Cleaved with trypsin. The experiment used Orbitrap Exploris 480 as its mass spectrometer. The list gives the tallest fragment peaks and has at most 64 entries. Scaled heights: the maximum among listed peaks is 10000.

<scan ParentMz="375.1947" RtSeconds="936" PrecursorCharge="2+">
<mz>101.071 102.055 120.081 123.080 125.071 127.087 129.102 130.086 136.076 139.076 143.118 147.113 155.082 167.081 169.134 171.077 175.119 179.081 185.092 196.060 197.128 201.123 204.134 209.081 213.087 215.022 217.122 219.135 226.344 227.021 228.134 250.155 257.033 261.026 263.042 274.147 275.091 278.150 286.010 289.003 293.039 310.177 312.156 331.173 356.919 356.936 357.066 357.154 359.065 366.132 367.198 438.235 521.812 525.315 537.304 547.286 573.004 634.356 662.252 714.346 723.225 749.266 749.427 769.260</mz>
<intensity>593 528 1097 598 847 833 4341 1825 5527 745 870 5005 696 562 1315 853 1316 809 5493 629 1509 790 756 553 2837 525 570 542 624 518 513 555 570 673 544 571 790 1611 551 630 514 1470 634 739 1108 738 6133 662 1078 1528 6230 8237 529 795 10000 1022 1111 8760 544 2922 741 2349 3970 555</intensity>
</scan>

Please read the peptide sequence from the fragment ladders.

The precursor ion (m/z 375.1947, charge 2+) has a neutral mass of 748.375 Da.

y ions: C-terminus first, starting mass water plus a proton (19.018):
y1 147.113: +128.095 = K
y2 310.177: +163.064 = Y
y3 367.198: +57.021 = G
y4 438.235: +71.037 = A
y5 537.304: +99.069 = V
y6 634.356: +97.052 = P
From the last y ion up to MH+: 115.03 = D

The b series goes from the N-terminus, and its starting value is a proton (1.007):
b2 213.087: +212.080 = a gap that may be D + P (this step gives no order)
b3 312.156: +99.069 = V

The sequence assigned to this spectrum is DPVAGYK, and its computed mass is 748.376 Da.

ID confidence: 0.99
Peak assignments:
* 129.102 = y1-H2O
* 130.086 = y1-NH3
* 136.076 = immonium Y
* 147.113 = y1
* 169.134 = PV-CO internal
* 185.092 = a2
* 197.128 = PV internal
* 213.087 = b2
* 228.134 = VAG internal
* 310.177 = y2
* 312.156 = b3
* 367.198 = y3
* 438.235 = y4
* 537.304 = y5
* 634.356 = y6